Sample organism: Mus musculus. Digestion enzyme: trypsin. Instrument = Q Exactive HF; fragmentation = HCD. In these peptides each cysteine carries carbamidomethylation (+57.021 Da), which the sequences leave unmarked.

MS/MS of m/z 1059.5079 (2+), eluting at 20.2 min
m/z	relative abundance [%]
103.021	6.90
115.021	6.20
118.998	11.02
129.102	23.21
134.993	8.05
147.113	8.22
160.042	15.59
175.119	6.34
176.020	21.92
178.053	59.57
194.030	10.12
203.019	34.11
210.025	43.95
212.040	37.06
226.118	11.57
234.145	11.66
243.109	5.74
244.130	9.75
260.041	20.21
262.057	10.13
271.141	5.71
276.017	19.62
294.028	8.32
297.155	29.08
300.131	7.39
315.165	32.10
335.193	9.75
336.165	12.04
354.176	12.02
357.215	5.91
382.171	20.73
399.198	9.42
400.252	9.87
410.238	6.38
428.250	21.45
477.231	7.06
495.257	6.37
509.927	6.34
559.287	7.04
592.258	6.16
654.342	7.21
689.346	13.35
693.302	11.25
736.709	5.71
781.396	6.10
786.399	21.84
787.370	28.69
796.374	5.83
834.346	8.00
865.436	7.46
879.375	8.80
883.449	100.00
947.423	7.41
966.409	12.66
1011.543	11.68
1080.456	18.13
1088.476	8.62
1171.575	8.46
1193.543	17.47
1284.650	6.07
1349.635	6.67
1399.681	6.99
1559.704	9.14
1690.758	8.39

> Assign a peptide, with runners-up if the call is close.
AATAIMCDLCKPPPQESTK
Conf.: very strong

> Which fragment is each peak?
y(8) 883.449, b(4) 315.165, b(4)-H2O 297.155, y(1)-H2O 129.102, y(7) 786.399, b(5) 428.250, y(6) 689.346, y(9) 1011.543, b(3)-H2O 226.118, a(5) 400.252, b(3) 244.130, y(3) 335.193, y(13) 1559.704, y(10) 1171.575, y(14) 1690.758, y(1) 147.113, b(8) 834.346, y(8)-H2O 865.436, b(9) 947.423, b(6) 559.287, y(12) 1399.681, b(5)-H2O 410.238, y(11) 1284.650, int. ATAI 357.215

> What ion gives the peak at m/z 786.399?
Identity of m/z 786.399: y(7) - the last 7 residues (PPQESTK), charge 1+.

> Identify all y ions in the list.
y1, y3, y6, y7, y8, y9, y10, y11, y12, y13 and y14.

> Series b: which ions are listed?
b3, b4, b5, b6, b8 and b9.